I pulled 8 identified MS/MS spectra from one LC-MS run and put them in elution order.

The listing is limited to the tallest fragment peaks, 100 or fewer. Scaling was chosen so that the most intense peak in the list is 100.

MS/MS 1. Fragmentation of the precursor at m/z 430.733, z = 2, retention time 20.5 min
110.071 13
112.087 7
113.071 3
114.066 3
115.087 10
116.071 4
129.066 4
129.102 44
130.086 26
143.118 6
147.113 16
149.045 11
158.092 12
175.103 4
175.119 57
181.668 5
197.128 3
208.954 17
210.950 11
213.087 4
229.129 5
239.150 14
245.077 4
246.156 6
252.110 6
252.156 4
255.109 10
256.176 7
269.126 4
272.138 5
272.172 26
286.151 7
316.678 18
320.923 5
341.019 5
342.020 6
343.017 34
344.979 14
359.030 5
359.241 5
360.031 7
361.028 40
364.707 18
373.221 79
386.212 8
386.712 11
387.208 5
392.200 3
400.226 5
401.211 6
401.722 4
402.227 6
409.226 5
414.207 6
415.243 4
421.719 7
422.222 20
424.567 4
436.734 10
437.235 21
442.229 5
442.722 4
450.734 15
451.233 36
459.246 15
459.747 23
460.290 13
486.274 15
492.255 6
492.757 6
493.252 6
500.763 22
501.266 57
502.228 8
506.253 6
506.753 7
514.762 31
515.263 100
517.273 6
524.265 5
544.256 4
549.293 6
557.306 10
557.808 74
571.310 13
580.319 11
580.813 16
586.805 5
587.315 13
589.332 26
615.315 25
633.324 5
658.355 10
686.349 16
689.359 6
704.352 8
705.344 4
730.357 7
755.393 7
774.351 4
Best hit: DRETLAR [near certain]
Elemental formula: C34H61N13O13
Assigned peaks: imm. R-NH3 = 112.087, y1-NH3 = 158.092, y1 = 175.119, y2-NH3 = 229.129, y2 = 246.156, b2-NH3 = 255.109, b2 = 272.138, y3 = 359.241, y6-NH3++ = 364.707, y6++ = 373.221, precursor-NH3++ = 422.222, y4 = 460.290, b4 = 502.228, a5 = 587.315, y5 = 589.332, b5 = 615.315, a6 = 658.355, b6 = 686.349

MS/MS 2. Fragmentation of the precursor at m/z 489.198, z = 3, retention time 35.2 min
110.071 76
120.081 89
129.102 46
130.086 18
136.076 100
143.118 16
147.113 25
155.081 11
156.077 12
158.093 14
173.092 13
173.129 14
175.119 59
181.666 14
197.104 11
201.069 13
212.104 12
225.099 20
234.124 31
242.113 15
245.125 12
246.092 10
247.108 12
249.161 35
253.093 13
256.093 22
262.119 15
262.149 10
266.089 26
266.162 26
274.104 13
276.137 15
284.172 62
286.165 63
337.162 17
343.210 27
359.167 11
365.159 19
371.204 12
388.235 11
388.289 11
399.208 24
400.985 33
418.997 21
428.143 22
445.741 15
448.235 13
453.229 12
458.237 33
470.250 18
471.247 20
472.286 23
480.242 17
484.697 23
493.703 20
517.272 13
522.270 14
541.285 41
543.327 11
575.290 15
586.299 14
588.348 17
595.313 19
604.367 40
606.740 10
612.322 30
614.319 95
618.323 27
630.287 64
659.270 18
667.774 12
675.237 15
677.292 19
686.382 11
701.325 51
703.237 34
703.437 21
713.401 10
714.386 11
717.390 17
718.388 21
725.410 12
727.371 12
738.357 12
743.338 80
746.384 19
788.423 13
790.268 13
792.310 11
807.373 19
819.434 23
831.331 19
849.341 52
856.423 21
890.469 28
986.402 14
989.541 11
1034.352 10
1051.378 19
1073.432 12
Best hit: MNFSHGDYDDHK [near certain]
Elemental formula: C62H84N18O22S
Assigned peaks: imm. H = 110.071, imm. F = 120.081, y1-H2O = 129.102, y1-NH3 = 130.086, imm. Y = 136.076, y1 = 147.113, b2 = 246.092, y2-H2O = 266.162, y2 = 284.172, y8-H2O++ = 484.697, y8++ = 493.703, y11++ = 667.774, y5 = 677.292, y6 = 792.310, y7-H2O = 831.331, y7 = 849.341, y8 = 986.402, y9 = 1073.432
Probably mixed in: RVDQDELAAASHR [z=3] - y1 = 175.119, b3 = 371.204, y4 = 470.250, y5 = 541.285, y6 = 612.322, y7 = 725.410, b6 = 743.338, b7 = 856.423

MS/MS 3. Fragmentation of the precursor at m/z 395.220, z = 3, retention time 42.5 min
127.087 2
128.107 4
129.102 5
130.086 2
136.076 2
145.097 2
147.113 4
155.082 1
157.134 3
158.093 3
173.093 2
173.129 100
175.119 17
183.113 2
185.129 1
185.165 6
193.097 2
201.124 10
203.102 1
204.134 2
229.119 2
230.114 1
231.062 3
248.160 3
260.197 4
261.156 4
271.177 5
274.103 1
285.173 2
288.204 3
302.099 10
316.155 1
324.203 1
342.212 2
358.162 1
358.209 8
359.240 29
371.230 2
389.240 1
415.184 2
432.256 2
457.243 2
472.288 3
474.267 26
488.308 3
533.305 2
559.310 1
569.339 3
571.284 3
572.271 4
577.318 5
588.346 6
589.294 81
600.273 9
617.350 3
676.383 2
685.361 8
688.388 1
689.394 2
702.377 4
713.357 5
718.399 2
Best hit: EREANLIPGGK [very likely]
Elemental formula: C50H86N16O17
Assigned peaks: y1-H2O = 129.102, y1-NH3 = 130.086, y1 = 147.113, y2 = 204.134, y3 = 261.156, y4 = 358.209, b5 = 600.273, a6 = 685.361, b6 = 713.357
Probably mixed in: SLDDAIR [z=2] - y1 = 175.119, b2 = 201.124, y2 = 288.204, y3 = 359.240, y4 = 474.267, y5 = 589.294, y6 = 702.377

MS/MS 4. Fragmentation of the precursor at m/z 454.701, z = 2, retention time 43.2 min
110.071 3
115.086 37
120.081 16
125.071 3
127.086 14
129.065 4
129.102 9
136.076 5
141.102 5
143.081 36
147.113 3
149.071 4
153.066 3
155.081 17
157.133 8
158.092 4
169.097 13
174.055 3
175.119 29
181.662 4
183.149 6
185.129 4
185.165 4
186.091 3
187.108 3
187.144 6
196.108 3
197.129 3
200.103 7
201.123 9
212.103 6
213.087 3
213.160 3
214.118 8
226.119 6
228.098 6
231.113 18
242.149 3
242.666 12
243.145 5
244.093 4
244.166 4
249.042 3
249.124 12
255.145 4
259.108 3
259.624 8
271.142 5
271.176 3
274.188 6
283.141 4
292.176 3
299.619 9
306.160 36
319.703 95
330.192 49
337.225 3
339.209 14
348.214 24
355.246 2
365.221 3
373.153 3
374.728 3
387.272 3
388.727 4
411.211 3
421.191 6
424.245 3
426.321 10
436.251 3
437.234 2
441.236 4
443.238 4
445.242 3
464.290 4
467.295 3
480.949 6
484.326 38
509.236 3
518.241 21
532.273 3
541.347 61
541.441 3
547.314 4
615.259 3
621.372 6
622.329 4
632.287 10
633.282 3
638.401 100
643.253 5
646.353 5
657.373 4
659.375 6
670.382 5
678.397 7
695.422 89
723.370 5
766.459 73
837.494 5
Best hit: EFNPDMR [very likely]
Elemental formula: C38H57N11O13S
Assigned peaks: imm. F = 120.081, y1-NH3 = 158.092, y1 = 175.119, a2 = 249.124, b2-H2O = 259.108, y4++ = 259.624, y2 = 306.160, b3-H2O = 373.153, y3 = 421.191, y4 = 518.241, y5-NH3 = 615.259, y5 = 632.287
Probably mixed in: AAAGPGPLVR [z=2] - b2 = 143.081, b3 = 214.118, b4 = 271.142, y2 = 274.188, y3 = 387.272, y4 = 484.326, y5 = 541.347, y6 = 638.401, y7 = 695.422, y8 = 766.459, y9 = 837.494

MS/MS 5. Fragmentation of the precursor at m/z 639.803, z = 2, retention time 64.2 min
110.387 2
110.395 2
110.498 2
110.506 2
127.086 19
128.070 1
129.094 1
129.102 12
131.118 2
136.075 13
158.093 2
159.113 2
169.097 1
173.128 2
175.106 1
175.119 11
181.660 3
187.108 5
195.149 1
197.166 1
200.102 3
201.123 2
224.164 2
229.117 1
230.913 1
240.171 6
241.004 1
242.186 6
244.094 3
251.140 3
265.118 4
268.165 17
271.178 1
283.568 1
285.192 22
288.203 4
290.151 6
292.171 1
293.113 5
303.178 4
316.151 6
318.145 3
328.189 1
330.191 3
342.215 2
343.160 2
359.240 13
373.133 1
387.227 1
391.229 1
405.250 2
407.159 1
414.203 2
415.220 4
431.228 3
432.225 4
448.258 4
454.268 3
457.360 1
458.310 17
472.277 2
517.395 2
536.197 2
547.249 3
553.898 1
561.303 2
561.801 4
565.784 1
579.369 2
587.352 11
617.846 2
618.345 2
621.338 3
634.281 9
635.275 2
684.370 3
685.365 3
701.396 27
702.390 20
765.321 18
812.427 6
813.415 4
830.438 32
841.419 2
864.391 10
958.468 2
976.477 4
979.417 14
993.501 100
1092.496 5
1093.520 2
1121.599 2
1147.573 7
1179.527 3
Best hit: VSLDVMSDEQR [near certain]
Elemental formula: C51H87N15O21S
Assigned peaks: y1-NH3 = 158.093, a2 = 159.113, b2-H2O = 169.097, y1 = 175.119, b2 = 187.108, y2 = 303.178, a4 = 387.227, b4 = 415.220, y3 = 432.225, y4 = 547.249, y5 = 634.281, y6 = 765.321, y7 = 864.391, y8 = 979.417, y9 = 1092.496, y10 = 1179.527

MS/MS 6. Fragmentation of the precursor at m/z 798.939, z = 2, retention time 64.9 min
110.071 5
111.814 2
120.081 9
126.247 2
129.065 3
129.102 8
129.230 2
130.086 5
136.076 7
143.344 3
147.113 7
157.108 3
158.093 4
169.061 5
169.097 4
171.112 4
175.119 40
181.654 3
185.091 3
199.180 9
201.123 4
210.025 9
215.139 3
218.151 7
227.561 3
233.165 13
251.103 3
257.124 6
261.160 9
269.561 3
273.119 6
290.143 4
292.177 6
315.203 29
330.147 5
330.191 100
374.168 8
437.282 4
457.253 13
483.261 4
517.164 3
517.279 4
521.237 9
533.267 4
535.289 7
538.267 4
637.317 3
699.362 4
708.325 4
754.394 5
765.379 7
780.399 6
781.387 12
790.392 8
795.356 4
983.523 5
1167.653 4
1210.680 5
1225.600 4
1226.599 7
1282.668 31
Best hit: RASPSAGALATIADPAK [very likely]
Elemental formula: C68H117N21O23
Assigned peaks: y1-H2O = 129.102, y1-NH3 = 130.086, y1 = 147.113, y2-NH3 = 201.123, y2 = 218.151, y3 = 315.203, y5-H2O = 483.261, b11 = 983.523, b13 = 1167.653, b14 = 1282.668

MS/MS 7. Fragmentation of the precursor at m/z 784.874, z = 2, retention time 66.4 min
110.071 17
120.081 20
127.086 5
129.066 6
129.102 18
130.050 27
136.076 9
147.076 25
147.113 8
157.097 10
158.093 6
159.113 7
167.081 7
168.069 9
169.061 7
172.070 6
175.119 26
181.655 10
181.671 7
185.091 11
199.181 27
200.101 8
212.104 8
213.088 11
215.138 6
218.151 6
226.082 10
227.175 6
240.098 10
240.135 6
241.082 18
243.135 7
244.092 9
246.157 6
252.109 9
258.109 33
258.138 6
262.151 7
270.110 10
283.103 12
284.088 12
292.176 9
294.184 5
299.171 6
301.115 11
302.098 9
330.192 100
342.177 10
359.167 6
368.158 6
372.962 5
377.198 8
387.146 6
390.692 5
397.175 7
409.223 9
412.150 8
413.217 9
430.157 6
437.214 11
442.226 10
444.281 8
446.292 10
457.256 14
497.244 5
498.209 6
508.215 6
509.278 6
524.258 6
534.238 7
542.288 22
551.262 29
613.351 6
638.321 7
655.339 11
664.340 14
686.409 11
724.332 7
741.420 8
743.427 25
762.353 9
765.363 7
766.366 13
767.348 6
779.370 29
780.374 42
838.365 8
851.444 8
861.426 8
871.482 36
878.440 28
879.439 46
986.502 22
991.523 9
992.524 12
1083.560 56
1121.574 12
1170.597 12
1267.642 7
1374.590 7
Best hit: EGDPSPDGAGPLVMAR [near certain]
Elemental formula: C65H105N19O24S
Assigned peaks: y1-NH3 = 158.093, b2-H2O = 169.061, y1 = 175.119, DGA internal = 244.092, y2 = 246.157, GDP internal = 270.110, b3-H2O = 284.088, DGAG internal = 301.115, b3 = 302.098, y3 = 377.198, DPSP internal = 397.175, y11++ = 542.288, y6 = 686.409, y7 = 743.427, y9 = 871.482, y10 = 986.502, y11 = 1083.560, y12 = 1170.597, y13 = 1267.642

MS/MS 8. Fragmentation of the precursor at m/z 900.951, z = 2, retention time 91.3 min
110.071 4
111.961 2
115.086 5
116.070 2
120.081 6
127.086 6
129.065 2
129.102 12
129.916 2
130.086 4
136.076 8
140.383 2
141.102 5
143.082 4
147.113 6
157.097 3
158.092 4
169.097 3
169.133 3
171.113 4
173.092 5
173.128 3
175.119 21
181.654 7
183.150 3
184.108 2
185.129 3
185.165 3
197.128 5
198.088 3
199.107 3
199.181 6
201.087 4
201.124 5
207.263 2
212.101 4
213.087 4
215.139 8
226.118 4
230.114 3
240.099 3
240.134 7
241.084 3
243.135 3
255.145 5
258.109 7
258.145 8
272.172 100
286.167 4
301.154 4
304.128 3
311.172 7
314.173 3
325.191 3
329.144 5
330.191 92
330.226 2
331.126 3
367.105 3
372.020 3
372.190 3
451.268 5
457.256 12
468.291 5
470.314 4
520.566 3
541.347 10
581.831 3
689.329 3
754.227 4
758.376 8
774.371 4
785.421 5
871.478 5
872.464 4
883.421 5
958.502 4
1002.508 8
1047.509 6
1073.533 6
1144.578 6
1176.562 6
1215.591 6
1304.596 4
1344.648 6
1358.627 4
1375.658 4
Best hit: GVTAQEAAAMIGVASGDPR [near certain]
Elemental formula: C74H125N23O27S
Assigned peaks: a2 = 129.102, b2 = 157.097, y1-NH3 = 158.092, y1 = 175.119, b3-H2O = 240.134, y2-NH3 = 255.145, b3 = 258.145, y2 = 272.172, b4-H2O = 311.172, AQE internal = 329.144, ASGD internal = 331.126, y8 = 758.376, y9 = 871.478, y10 = 1002.508, y11 = 1073.533, y12 = 1144.578, y13 = 1215.591, y14 = 1344.648

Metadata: Source organism: Mycobacterium tuberculosis H37Rv. For digestion, trypsin was used. Instrument = Orbitrap Eclipse.